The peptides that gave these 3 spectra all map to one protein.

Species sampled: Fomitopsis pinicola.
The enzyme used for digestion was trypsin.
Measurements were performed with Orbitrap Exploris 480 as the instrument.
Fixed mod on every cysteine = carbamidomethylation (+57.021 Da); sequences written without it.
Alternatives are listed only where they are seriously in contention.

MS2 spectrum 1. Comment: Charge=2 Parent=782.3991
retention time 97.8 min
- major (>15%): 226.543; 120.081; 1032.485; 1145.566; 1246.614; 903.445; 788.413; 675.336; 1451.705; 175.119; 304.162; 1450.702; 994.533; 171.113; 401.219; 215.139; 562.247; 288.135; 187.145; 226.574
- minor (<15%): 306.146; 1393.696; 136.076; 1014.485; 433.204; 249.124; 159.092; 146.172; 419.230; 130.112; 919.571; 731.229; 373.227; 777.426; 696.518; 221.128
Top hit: IGFTLEDLLEEER
Estimated confidence: secure, 99%
Assigned peaks: 175.119 -> y1, 304.162 -> y2, 433.204 -> y3, 562.247 -> y4, 675.336 -> y5, 788.413 -> y6, 903.445 -> y7, 1032.485 -> y8, 1145.566 -> y9, 1246.614 -> y10, 1393.696 -> y11, 1450.702 -> y12, 171.113 -> b2, 419.230 -> b4, 1014.485 -> y8-18, 401.219 -> b4-18, 187.145 -> internal-TL-28, 215.139 -> internal-TL, 221.128 -> internal-FT-28, 249.124 -> internal-FT, 288.135 -> internal-GFT-18, 306.146 -> internal-GFT, 120.081 -> imm(F), 1451.705 -> y12 M+1

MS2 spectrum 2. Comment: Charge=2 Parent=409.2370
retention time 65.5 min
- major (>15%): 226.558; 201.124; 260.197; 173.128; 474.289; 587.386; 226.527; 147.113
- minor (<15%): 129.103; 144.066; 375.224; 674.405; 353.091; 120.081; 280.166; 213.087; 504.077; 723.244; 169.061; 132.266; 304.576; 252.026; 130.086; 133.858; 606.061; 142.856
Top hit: (ac)-TSIVDLK
Estimated confidence: secure, 99%
Assigned peaks: 147.113 -> y1, 260.197 -> y2, 375.224 -> y3, 474.289 -> y4, 674.405 -> y6, 144.066 -> b1, 129.103 -> y1-18, 130.086 -> y1-17, 213.087 -> b2-18

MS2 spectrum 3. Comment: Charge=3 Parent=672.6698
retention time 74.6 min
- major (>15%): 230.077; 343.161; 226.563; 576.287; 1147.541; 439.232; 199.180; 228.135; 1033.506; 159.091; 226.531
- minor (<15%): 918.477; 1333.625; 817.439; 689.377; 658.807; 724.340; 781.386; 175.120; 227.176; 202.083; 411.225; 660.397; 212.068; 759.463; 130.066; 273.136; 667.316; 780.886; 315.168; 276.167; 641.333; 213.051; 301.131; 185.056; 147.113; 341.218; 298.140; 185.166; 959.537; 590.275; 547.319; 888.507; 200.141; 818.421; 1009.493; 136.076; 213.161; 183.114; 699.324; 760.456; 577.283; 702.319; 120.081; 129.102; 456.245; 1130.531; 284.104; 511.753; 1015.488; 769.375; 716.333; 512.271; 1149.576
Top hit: DNLILNWNDTQLHYTR
Estimated confidence: secure, 99%
Assigned peaks: 175.120 -> y1, 276.167 -> y2, 439.232 -> y3, 576.287 -> y4, 689.377 -> y5, 817.439 -> y6, 918.477 -> y7, 1033.506 -> y8, 1147.541 -> y9, 1333.625 -> y10, 667.316 -> y10^2, 724.340 -> y11^2, 780.886 -> y12^2, 230.077 -> b2, 343.161 -> b3, 456.245 -> b4, 1015.488 -> y8-18, 1130.531 -> y9-17, 658.807 -> y10-17^2, 212.068 -> b2-18, 213.051 -> b2-17, 202.083 -> a2, 315.168 -> a3, 199.180 -> internal-LI-28, 200.141 -> internal-NL-28, 227.176 -> internal-LI, 228.135 -> internal-NL, 273.136 -> internal-NW-28, 301.131 -> internal-NW, 341.218 -> internal-NLI, 136.076 -> imm(Y), 159.091 -> imm(W), 781.386 -> y12^2 M+1

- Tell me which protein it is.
  Alpha-1,4 glucan phosphorylase (FOMPIDRAFT_1124792, S8FLU7, Fomitopsis schrenkii).

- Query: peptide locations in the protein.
  TSIVDLK (2-8), DNLILNWNDTQLHYTR (94-109), IGFTLEDLLEEER (148-160).

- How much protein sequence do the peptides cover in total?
  4% of the protein: 36 of 870 residues.